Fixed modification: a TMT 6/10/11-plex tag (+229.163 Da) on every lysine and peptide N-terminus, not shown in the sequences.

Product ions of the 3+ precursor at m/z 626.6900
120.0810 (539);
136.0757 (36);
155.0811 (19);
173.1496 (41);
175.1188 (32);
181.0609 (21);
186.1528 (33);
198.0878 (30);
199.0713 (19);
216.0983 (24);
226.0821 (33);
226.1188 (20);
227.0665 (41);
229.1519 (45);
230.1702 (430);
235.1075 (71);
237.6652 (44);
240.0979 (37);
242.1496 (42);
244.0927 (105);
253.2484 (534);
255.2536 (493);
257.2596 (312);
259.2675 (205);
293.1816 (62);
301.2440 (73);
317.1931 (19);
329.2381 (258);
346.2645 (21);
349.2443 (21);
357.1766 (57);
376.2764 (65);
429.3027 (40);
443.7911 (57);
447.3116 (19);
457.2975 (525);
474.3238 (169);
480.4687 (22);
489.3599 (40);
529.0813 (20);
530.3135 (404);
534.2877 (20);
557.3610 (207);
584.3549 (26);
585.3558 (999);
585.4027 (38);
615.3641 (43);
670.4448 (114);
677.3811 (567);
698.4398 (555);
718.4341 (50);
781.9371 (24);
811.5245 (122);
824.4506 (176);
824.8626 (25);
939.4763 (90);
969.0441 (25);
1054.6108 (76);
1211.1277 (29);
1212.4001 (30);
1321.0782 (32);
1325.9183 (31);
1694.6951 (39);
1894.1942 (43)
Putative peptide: VQQLLQDFFN(-nh3)GK - 0.75
Measured neutral mass: 1877.048 Da
Ion assignments:
| m/z | ion |
|---|---|
| 120.0810 | imm. F |
| 216.0983 | int. QD-CO |
| 230.1702 | cleaved tag |
| 242.1496 | int. QL |
| 244.0927 | int. QD |
| 301.2440 | a1 |
| 329.2381 | b1 |
| 357.1766 | int. LQD |
| 376.2764 | y1 |
| 429.3027 | a2 |
| 457.2975 | b2 |
| 530.3135 | y3 |
| 557.3610 | a3 |
| 585.3558 | b3 |
| 670.4448 | a4 |
| 677.3811 | y4 |
| 698.4398 | b4 |
| 811.5245 | b5 |
| 824.4506 | y5 |
| 939.4763 | y6 |
| 1054.6108 | b7 |

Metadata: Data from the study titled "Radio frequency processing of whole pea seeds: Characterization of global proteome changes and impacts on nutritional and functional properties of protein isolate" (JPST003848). Sample source (organism): Lathyrus oleraceus subsp. oleraceus. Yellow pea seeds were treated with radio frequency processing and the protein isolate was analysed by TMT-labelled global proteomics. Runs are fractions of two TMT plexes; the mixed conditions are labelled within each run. Sample details: material: seed protein isolate. Proteins were subjected to digestion with trypsin. Data acquired on Q Exactive.